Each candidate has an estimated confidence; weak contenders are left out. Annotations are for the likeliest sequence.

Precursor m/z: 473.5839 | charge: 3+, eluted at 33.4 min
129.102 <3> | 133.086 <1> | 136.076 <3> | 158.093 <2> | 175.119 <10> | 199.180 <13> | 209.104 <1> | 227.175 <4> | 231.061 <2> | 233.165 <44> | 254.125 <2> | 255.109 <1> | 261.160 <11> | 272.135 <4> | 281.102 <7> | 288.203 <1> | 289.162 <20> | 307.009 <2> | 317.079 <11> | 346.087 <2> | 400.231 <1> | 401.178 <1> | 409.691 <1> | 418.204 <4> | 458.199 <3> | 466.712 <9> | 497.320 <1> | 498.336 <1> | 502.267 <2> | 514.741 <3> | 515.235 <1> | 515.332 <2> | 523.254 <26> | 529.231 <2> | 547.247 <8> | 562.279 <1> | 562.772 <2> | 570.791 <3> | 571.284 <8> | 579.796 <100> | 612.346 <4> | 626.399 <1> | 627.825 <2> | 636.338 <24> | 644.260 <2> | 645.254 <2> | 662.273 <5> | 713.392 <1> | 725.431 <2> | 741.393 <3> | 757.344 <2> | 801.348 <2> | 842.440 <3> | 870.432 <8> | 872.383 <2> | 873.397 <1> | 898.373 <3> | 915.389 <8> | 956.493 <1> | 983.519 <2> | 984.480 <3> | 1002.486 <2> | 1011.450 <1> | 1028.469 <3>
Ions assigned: 175.119 (y1) | 289.162 (y2) | 418.204 (y3) | 547.247 (y4) | 662.273 (y5) | 409.691 (y6^2+) | 466.712 (y7^2+) | 523.254 (y8^2+) | 579.796 (y9^2+) | 636.338 (y10^2+) | 261.160 (b2) | 158.093 (y1-17) | 272.135 (y2-17) | 401.178 (y3-17) | 529.231 (y4-18) | 644.260 (y5-18) | 801.348 (y6-17) | 915.389 (y7-17) | 458.199 (y7-17^2+) | 1028.469 (y8-17) | 514.741 (y8-17^2+) | 570.791 (y9-18^2+) | 571.284 (y9-17^2+) | 627.825 (y10-17^2+) | 233.165 (a2) | 199.180 (int LL-28) | 227.175 (int LL) | 497.320 (int LINR)
Top candidate: FLLINRN(deam)EENR
Assignment confidence: confident
Modified residues: deamidation on N7; Formula: C61H99N19O20; Calculated monoisotopic mass: 1417.7314 Da; Precursor mass error: -1.1 ppm; Matched intensity: 79%; Observed mass: 1417.730 Da

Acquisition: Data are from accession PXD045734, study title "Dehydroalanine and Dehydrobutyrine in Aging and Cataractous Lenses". Taxonomy: Homo sapiens. Sample details: material: lens fiber cells; extract: urea-insoluble fraction. Proteolysis: trypsin. The peptide ions were fragmented by HCD; the mass spectrometer was Q Exactive.